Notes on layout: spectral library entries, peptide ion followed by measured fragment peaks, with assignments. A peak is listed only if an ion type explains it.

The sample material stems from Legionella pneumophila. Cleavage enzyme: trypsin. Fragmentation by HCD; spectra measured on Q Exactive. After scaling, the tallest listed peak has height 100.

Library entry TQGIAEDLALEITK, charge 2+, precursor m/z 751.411
101.071 | 10 (imm(Q))
102.055 | 7 (imm(E))
129.103 | 12 (y1-H2O)
130.086 | 6 (y1-NH3)
143.118 | 7 (int GI-CO)
147.113 | 15 (y1)
171.113 | 7 (int GI)
186.087 | 9 (int QG)
187.144 | 6 (int IT-CO)
197.129 | 5 (int IT-H2O)
202.119 | 6 (a2)
212.103 | 10 (b2-H2O)
213.087 | 7 (b2-NH3)
215.139 | 9 (int IT)
230.114 | 100 (b2)
242.150 | 7 (int GIA)
245.077 | 17 (int ED)
248.161 | 19 (y2)
270.109 | 9 (b3-NH3)
287.135 | 93 (b3)
361.244 | 15 (y3)
372.224 | 30 (a4)
400.219 | 12 (b4)
453.246 | 6 (b5-H2O)
490.287 | 17 (y4)
603.371 | 17 (y5)
674.409 | 15 (y6)
787.492 | 18 (y7)
902.520 | 19 (y8)
1031.562 | 29 (y9)
1102.600 | 79 (y10)
1215.686 | 11 (y11)
1272.705 | 68 (y12)
Conf.: 0.99

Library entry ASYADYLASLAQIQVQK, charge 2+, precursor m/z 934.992
129.102 | 23 (y1-H2O)
130.086 | 13 (y1-NH3)
136.076 | 100 (imm(Y))
147.113 | 19 (y1)
159.076 | 13 (b2)
201.123 | 20 (int SL)
228.135 | 19 (int QV)
235.108 | 13 (int YA)
242.150 | 13 (int QI)
257.161 | 12 (y2-H2O)
258.145 | 20 (y2-NH3)
275.171 | 14 (y2)
304.129 | 36 (b3-H2O)
322.140 | 25 (b3)
350.135 | 37 (int YAD)
374.240 | 31 (y3)
437.167 | 16 (int SYAD)
485.273 | 14 (y4-NH3)
490.194 | 16 (b5-H2O)
502.299 | 46 (y4)
508.204 | 19 (b5)
615.383 | 29 (y5)
653.256 | 12 (b6-H2O)
671.267 | 14 (b6)
743.441 | 17 (y6)
814.479 | 51 (y7)
927.563 | 22 (y8)
1014.595 | 68 (y9)
1085.632 | 81 (y10)
1198.715 | 37 (y11)
1361.784 | 13 (y12)
Conf.: 0.95

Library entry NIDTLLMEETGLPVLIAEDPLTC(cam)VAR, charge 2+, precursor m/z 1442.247
175.119 | 11 (y1)
200.140 | 8 (a2)
215.139 | 6 (int TL)
217.082 | 5 (int DT)
228.134 | 13 (b2)
246.156 | 9 (y2)
312.155 | 7 (int IDT-H2O)
330.166 | 7 (int IDT)
343.161 | 8 (b3)
426.198 | 19 (b4-H2O)
443.251 | 9 (int IDTL)
444.209 | 25 (b4)
505.255 | 9 (y4)
529.299 | 7 (a5)
539.283 | 24 (b5-H2O)
540.267 | 7 (b5-NH3)
557.294 | 25 (b5)
606.304 | 8 (y5)
652.367 | 9 (b6-H2O)
653.351 | 10 (b6-NH3)
670.378 | 32 (b6)
784.389 | 9 (b7-NH3)
801.419 | 13 (b7)
816.441 | 88 (y7)
930.460 | 11 (b8)
931.467 | 20 (y8)
1059.505 | 8 (b9)
1060.510 | 13 (y9)
1131.547 | 42 (y10)
1160.552 | 6 (b10)
1199.561 | 12 (b11-H2O)
1217.572 | 6 (b11)
1244.632 | 17 (y11)
1313.642 | 5 (b12-NH3)
1330.656 | 6 (b12)
1357.717 | 14 (y12)
1553.837 | 100 (y14)
1666.920 | 7 (y15)
1723.942 | 15 (y16)
1824.991 | 7 (y17)
1954.034 | 5 (y18)
Conf.: 0.99